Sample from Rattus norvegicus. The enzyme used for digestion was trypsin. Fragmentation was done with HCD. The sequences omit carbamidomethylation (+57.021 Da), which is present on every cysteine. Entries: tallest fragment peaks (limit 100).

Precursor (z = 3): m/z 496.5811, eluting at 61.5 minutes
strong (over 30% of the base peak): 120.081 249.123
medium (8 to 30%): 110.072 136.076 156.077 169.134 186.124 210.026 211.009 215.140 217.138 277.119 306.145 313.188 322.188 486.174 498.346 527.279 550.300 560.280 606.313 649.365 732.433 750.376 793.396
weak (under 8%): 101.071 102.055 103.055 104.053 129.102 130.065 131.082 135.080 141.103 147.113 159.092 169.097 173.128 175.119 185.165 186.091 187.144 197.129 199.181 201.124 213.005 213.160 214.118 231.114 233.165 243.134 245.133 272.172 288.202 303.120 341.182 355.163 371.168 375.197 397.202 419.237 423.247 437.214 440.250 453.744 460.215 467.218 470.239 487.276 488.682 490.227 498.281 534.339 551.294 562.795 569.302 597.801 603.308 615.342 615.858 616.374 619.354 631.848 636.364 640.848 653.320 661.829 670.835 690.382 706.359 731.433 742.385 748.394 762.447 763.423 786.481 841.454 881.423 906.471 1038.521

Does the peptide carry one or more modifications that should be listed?
None.

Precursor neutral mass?
1486.721 Da, obtained as 3 × (m/z − 1.00728).

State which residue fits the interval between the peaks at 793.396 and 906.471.
They sit 113.075 apart, and that matches leucine or isoleucine (L/I) (residue mass 113.084).

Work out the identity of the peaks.
156.077 y1 +H, 371.168 y3 +SQ, 470.239 y4 +V, 569.302 y5 +V, 706.359 y6 +H, 793.396 y7 +S, 397.202 y7^2, 906.471 y8 +L, 453.744 y8^2, 527.279 y9^2 +F, 562.795 y10^2 +A, 606.313 y11^2 +S, 670.835 y12^2 +E, 277.119 b2 +FE, 460.215 b8^2, 551.294 y5-H2O, 597.801 y11-NH3^2, 661.829 y12-H2O^2, 249.123 a2, 173.128 internal LS-CO, 201.124 internal LS, 306.145 internal SAF, 101.071 Q immonium, 102.055 E immonium, 110.072 H immonium, 120.081 F immonium

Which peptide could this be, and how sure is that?
FESAFLSHVVSQH
Match probability: 99%